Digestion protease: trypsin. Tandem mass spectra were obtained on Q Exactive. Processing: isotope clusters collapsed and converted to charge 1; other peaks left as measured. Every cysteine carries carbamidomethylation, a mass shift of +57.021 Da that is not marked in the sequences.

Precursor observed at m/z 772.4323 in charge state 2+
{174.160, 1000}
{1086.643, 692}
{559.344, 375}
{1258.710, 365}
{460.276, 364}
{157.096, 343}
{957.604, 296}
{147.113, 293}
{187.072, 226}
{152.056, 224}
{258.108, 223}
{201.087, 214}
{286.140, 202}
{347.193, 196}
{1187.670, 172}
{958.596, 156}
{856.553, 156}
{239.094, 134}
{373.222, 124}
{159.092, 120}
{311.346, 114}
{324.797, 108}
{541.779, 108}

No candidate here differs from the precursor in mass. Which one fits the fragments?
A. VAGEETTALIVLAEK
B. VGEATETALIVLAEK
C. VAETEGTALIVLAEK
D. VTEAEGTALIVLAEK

B, peptide VGEATETALIVLAEK. Matched b and y ions: 7 for A, 11 for B, 6 for C and 6 for D.

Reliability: firm, 99%
Annotated peaks: 147.11: y1+, 347.19: y3+, 460.28: y4+, 559.34: y5+, 856.55: y8+, 957.60: y9+, 1086.64: y10+, 1187.67: y11+, 1258.71: y12+, 157.10: b2+, 286.14: b3+, 187.07: internal-GE, 201.09: internal-EA, 258.11: internal-GEA